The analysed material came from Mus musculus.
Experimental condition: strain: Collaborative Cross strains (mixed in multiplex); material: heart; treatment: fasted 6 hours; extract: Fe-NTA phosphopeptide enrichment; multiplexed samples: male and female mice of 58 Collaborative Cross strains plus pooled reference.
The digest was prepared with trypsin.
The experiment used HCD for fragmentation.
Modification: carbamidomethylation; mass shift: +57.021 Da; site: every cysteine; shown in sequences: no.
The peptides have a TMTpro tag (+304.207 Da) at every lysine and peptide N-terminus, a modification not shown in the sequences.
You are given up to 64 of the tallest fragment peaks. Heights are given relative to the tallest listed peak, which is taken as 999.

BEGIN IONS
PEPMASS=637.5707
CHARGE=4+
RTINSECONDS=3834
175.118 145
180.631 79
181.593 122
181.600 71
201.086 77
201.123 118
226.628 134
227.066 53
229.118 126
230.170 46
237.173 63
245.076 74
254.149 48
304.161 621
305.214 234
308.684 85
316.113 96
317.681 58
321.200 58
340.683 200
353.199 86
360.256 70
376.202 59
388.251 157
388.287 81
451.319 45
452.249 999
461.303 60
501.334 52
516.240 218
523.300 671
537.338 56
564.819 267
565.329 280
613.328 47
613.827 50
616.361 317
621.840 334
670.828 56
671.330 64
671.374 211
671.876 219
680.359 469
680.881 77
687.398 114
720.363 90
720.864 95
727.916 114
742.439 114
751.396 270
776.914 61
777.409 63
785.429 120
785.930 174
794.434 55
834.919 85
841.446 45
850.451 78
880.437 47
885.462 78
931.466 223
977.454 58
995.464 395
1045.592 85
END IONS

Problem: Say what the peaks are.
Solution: 452.249 -> b1 | 523.300 -> y6^2+ | 304.161 -> y2 | 680.359 -> b3 | 995.464 -> b6 | 621.840 -> y8-H3PO4^2+ | 616.361 -> b3-CH4SO | 565.329 -> b2 | 751.396 -> b4 | 564.819 -> y7-H3PO4^2+ | 305.214 -> tag ion | 931.466 -> b6-CH4SO | 671.876 -> y9-H3PO4^2+ isotope | 516.240 -> y4 | 671.374 -> y9-H3PO4^2+ | 785.930 -> y11-H3PO4^2+ isotope | 175.118 -> y1 | 229.118 -> int LD | 785.429 -> y11-H3PO4^2+ | 201.123 -> int LD-CO | 687.398 -> b4-CH4SO | 727.916 -> y10-H3PO4^2+ | 742.439 -> int PKPD | 316.113 -> int DAE | 720.864 -> y9^2+ isotope | 720.363 -> y9^2+ | 1045.592 -> y6 | 885.462 -> y13-H3PO4^2+ | 201.086 -> int AE | 245.076 -> int ED | 671.330 -> y8^2+ isotope | 977.454 -> b6-H2O | 537.338 -> a2 | 670.828 -> y8^2+ | 227.066 -> int ED-H2O | 501.334 -> b2-CH4SO | 880.437 -> b5

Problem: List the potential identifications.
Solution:
#1 M(+15.99)LDAEDIVNT(+79.97)PKPDER 99%

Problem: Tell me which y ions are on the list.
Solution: y1, y2, y4, y6, y8 and y9.